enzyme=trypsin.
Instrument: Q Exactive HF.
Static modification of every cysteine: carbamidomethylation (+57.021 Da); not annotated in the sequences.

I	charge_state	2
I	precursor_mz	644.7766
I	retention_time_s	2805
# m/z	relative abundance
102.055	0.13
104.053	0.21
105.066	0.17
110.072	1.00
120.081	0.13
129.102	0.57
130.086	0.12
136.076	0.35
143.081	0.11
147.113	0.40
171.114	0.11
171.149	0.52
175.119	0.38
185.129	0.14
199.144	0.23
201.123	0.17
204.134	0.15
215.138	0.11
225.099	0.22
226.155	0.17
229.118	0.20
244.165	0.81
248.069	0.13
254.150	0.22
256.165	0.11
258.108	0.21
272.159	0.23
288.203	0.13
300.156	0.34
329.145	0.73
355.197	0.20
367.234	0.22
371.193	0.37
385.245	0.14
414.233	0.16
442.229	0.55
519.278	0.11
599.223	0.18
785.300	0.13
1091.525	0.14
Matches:
* HSCDVWMEPK 0.99
Mods: only the fixed ones
Monoisotopic mass: 1287.5376 Da
Precursor mass error: +0.8 ppm
Intensity explained: 39%
Bond coverage: 5 of 9
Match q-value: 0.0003
Precursor neutral mass: 1287.539 Da
Order not shown by the fragments: H1-S2, C3-V5, M7-E8
Fragment matches:
Imm-H 110.072
y2 244.165
y1-H2O 129.102
y1 147.113
b2 225.099
Imm-M 104.053
y3-H2O 355.197
b5 599.223
y2-H2O 226.155
b6 785.300
Imm-E 102.055
y1-NH3 130.086